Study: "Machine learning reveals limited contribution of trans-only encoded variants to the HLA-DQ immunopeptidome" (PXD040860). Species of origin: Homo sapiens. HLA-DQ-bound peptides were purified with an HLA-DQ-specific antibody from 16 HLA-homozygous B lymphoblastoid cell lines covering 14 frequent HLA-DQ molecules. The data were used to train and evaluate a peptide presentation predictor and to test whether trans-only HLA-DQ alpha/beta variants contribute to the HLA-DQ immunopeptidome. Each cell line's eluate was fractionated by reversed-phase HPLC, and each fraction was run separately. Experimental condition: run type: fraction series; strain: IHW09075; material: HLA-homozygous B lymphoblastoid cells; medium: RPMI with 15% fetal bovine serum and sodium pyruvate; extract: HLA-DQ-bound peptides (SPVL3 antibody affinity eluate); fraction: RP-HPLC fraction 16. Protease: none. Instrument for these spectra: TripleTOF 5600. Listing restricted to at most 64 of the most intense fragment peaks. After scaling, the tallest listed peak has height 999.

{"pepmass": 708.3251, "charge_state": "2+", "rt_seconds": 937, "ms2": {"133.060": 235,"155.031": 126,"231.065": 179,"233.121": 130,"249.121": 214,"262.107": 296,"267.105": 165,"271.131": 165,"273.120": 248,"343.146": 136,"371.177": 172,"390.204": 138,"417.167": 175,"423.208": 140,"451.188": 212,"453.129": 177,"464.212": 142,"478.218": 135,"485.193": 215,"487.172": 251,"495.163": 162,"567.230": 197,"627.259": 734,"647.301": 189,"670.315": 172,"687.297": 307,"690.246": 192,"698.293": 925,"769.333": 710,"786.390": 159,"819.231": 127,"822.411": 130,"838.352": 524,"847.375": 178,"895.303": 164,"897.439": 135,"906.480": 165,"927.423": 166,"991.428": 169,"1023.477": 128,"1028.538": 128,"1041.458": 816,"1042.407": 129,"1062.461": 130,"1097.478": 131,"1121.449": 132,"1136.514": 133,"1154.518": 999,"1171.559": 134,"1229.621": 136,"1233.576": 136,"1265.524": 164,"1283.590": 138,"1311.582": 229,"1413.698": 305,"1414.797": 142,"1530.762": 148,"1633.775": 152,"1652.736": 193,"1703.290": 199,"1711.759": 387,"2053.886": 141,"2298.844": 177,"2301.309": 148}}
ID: HESAAMAASANIEN (high)
Modifications: none
Chemical formula: C56H90N18O23S
Precursor error: +14.8 ppm
Explained intensity: 47%
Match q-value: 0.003
Protein: Porimin (TMEM123, Q8N131)
Residues: 27-40
Organism: Homo sapiens
Matched peaks: y_1+ = 133.060, y_2+ = 262.107, b_2+ = 267.105, internal SAN = 273.120, b_10++ = 464.212, b_5-H2O+ = 478.218, b_6+ = 627.259, y_6+ = 647.301, b_7+ = 698.293, b_8+ = 769.333, b_9-H2O+ = 838.352, b_10+ = 927.423, y_10+ = 991.428, b_11+ = 1041.458, y_11+ = 1062.461, b_12-H2O+ = 1136.514, b_12+ = 1154.518, b_13-H2O+ = 1265.524, b_13+ = 1283.590